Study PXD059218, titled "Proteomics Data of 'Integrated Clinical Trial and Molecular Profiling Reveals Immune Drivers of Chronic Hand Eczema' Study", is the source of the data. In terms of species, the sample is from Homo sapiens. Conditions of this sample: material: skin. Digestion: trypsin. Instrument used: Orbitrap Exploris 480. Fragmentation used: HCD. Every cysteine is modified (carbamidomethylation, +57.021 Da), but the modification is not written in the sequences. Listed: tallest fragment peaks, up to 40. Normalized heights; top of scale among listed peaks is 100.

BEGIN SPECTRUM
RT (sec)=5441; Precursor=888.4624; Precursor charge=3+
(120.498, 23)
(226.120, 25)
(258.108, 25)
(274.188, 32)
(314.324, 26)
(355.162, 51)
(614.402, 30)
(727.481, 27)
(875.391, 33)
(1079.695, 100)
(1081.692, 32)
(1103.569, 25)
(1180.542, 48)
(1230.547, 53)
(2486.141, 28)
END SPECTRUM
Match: LAGTGLCSDPEEPQEPAAIIVNLLR
Match confidence: tentative, 60%
Fragment matches:
| m/z | ion |
|---|---|
| 614.402 | y5+ |
| 727.481 | y6+ |
| 1079.695 | y10+ |
| 875.391 | b9+ |
| 1230.547 | b12+ |
| 226.120 | int. PQ |
| 258.108 | int. QE |
| 355.162 | int. EPQ |